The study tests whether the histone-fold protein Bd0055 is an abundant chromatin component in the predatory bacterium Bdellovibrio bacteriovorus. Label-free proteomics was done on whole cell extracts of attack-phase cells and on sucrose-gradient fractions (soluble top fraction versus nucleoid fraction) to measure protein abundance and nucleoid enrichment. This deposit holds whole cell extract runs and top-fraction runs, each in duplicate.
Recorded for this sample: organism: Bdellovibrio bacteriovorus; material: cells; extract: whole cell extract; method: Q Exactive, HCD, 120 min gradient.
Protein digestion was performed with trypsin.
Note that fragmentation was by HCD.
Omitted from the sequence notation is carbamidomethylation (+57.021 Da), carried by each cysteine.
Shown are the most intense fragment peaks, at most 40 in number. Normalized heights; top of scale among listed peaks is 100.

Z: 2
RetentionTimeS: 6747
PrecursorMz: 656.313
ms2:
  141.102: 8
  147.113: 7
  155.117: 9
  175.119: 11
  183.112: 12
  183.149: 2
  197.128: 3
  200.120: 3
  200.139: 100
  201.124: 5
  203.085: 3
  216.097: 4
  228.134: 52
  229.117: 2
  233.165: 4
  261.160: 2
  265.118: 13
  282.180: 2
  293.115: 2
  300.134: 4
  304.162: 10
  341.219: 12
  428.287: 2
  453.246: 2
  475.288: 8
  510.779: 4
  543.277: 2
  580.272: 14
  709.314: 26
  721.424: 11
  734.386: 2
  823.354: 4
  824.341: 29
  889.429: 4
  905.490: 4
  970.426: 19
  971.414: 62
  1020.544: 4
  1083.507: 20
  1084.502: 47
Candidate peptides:
- NIIFN(deam)EFEER: 0.99
Calculated mass: 1310.6143 Da | Bonds covered: 7 of 9 | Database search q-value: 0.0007 | Protein match: Transcription termination/antitermination protein NusA (nusA, Q6MMS7) | Position in protein: 130-139 | Species: Bdellovibrio bacteriovorus | Stretches of unproven order: N1-I2, F7-E8
Fragment matches: 175.119 = y1, 304.162 = y2, 580.272 = y4, 709.314 = y5, 824.341 = y6, 971.414 = y7, 1084.502 = y8, 228.134 = b2, 341.219 = b3, 200.139 = a2, 233.165 = int(IF-CO), 261.160 = int(IF)